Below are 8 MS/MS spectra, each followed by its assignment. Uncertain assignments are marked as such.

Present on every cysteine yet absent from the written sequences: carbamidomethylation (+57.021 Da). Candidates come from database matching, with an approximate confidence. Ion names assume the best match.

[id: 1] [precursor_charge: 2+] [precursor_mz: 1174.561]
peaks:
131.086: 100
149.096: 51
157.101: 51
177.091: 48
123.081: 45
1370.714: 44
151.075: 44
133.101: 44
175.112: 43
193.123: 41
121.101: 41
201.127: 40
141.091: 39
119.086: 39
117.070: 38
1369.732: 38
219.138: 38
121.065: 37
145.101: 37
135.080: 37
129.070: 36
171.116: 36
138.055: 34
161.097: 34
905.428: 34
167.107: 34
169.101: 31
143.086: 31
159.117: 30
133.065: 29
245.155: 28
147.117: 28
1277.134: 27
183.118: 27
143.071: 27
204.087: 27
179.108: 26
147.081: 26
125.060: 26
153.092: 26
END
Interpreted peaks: 905.43 [y8]
Ranking:
1) NYSGLIDSLM[Oxidation]AYVQNCVAASR	uncertain, 60%

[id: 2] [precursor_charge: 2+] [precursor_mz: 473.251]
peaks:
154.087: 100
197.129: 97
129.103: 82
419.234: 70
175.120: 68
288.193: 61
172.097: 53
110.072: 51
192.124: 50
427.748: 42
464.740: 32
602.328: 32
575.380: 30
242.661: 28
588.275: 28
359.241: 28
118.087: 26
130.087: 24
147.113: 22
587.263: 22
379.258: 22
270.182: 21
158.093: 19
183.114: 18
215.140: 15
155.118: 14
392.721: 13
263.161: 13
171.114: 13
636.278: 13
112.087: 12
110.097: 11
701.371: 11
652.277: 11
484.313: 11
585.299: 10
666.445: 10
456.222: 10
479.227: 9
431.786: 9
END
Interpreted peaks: 175.12 [y1] | 464.74 [parent-17^2+] | 359.24 [y3] | 587.26 [b4] | 158.09 [y1-17] | 112.09 [imm(R-17)]
Ranking:
1) RDEWLAR	uncertain, 40%

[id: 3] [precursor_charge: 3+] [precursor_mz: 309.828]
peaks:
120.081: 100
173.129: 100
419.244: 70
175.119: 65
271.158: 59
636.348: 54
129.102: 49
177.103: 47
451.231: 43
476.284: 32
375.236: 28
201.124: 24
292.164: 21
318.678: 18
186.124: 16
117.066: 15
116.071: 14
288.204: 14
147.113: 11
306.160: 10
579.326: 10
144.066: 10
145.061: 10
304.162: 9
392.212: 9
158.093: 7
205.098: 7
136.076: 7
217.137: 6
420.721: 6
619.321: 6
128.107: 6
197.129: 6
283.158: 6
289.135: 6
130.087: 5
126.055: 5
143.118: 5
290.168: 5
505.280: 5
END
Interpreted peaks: 120.08 [imm(F)] | 175.12 [y1] | 636.35 [y5] | 451.23 [y3] | 318.68 [y5^2+] | 117.07 [a2] | 579.33 [y4] | 145.06 [b2] | 304.16 [y2] | 392.21 [y6^2+] | 158.09 [y1-17] | 420.72 [y7^2+] | 619.32 [y5-17] | 290.17 [y4^2+]
Ranking:
1) SGFGKFER	secure, 99%
Mods: none; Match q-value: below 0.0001; Protein's organism: Homo sapiens

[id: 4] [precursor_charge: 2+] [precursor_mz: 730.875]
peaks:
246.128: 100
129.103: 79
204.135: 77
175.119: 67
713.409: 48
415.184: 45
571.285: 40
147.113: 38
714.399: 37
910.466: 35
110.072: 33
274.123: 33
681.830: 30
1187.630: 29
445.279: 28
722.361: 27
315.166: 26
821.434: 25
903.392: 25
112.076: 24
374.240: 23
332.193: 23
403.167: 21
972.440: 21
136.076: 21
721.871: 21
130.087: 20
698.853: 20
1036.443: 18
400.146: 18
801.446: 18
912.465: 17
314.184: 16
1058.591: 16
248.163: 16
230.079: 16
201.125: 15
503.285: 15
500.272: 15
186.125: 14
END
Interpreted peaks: 246.13 [a2] | 129.10 [y1-18] | 204.14 [y2] | 147.11 [y1] | 274.12 [b2] | 1187.63 [y10] | 445.28 [y4] | 722.36 [parent-17^2+] | 315.17 [y3-17] | 903.39 [b7] | 332.19 [y3] | 403.17 [b3] | 721.87 [parent-18^2+] | 130.09 [y1-17] | 801.45 [y7] | 314.18 [y3-18] | 1058.59 [y9] | 500.27 [internal-LEEK] | 186.13 [y2-18]
Ranking:
1) CLEEKNEILQGK	secure, 99%
Mods: only the fixed ones; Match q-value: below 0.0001; Protein's organism: Homo sapiens

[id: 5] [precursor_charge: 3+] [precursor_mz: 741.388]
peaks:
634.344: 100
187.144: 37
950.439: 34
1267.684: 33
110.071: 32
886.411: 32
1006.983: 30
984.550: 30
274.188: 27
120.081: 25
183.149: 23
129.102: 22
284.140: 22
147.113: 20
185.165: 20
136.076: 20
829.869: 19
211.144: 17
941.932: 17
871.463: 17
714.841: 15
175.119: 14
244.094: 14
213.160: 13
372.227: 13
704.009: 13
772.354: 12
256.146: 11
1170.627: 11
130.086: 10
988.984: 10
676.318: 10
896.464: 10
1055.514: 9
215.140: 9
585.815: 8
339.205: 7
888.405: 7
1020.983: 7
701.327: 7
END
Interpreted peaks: 110.07 [imm(H)] | 129.10 [y1-18] | 147.11 [y1] | 136.08 [imm(Y)] | 244.09 [b2] | 130.09 [y1-17]
Ranking:
1) DQLASKYLYHGQTLETLGGK	uncertain, 60%
2) PLSTKQEASKPPRGCPQANR	outside chance, 5%

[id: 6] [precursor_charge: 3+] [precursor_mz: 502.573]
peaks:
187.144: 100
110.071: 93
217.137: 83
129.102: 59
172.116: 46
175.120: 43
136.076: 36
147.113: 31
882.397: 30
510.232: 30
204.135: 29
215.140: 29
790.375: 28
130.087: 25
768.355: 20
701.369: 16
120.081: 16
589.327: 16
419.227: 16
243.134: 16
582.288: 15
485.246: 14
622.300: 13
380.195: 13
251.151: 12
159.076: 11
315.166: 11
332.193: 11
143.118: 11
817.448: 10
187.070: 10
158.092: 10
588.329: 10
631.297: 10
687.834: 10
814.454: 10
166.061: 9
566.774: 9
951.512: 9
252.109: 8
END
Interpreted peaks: 110.07 [imm(H)] | 217.14 [a2] | 129.10 [y1-18] | 136.08 [imm(Y)] | 147.11 [y1] | 882.40 [y8] | 510.23 [y9^2+] | 204.14 [y2] | 215.14 [internal-IE-28] | 130.09 [y1-17] | 768.36 [y7] | 419.23 [y4] | 243.13 [internal-IE] | 582.29 [y5] | 380.20 [internal-ELH] | 251.15 [internal-LH] | 159.08 [internal-GE-28] | 315.17 [y3-17] | 332.19 [y3] | 187.07 [internal-GE] | 631.30 [y11^2+] | 687.83 [y12^2+] | 566.77 [y10^2+] | 252.11 [internal-HN]
Ranking:
1) MIELHNGEYSQGK	secure, 99%
Mods: none; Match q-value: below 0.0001; Protein's organism: Homo sapiens

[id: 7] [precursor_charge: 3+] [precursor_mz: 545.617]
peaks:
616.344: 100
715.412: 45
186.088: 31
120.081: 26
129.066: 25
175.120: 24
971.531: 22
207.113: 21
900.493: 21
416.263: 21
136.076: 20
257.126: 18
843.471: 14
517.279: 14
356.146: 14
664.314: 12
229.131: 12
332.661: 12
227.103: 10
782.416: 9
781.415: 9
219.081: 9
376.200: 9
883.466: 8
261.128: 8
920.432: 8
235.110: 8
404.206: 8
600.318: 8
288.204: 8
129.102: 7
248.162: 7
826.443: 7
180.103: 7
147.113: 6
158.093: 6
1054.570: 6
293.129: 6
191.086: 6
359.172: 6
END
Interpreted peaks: 616.34 [y5] | 715.41 [y6] | 186.09 [b3] | 120.08 [imm(F)] | 129.07 [b2] | 175.12 [y1] | 971.53 [y9] | 900.49 [y8] | 416.26 [y3] | 257.13 [b4] | 843.47 [y7] | 517.28 [b6] | 664.31 [b7] | 229.13 [a4] | 219.08 [internal-M[Oxidation]A] | 883.47 [y8-17] | 261.13 [internal-LM[Oxidation]] | 920.43 [b10] | 600.32 [b7-64] | 288.20 [y2] | 826.44 [y7-17] | 158.09 [a3] | 1054.57 [y10-64] | 191.09 [internal-M[Oxidation]A-28]
Ranking:
1) AGGAFLM[Oxidation]AGQVAEQLR	secure, 99%
Mods: oxidation on M7; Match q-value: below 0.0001; Protein's organism: Homo sapiens

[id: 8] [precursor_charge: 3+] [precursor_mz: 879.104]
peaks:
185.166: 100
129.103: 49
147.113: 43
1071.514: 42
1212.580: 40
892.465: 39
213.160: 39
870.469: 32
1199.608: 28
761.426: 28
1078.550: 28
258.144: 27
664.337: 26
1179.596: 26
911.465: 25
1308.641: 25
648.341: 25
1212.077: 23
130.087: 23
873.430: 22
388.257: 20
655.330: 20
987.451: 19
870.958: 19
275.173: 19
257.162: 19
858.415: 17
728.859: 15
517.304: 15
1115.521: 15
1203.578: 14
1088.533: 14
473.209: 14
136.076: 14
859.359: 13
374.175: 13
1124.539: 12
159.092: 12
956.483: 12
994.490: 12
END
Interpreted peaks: 185.17 [a2] | 129.10 [y1-18] | 147.11 [y1] | 1071.51 [b9] | 1212.58 [y19^2+ isotope] | 892.47 [y7] | 213.16 [b2] | 1199.61 [b10] | 761.43 [y6] | 1078.55 [y8] | 258.14 [y2-17] | 664.34 [b11^2+] | 1179.60 [y9] | 1308.64 [y10] | 648.34 [y5] | 1212.08 [y19^2+] | 130.09 [y1-17] | 873.43 [parent-17^3+] | 388.26 [y3] | 655.33 [b11-18^2+] | 275.17 [y2] | 257.16 [y2-18] | 728.86 [b12^2+] | 517.30 [y4] | 1115.52 [b18-18^2+] | 374.18 [internal-LME] | 1124.54 [b18^2+] | 159.09 [imm(W)] | 956.48 [b8] | 994.49 [b16^2+]
Ranking:
1) VIETNRENDKQETWMLMELQK	secure, 99%
Mods: none; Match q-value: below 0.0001; Protein's organism: Homo sapiens

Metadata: The sample was taken from Homo sapiens. Digested with trypsin. Recorded on Q Exactive HF.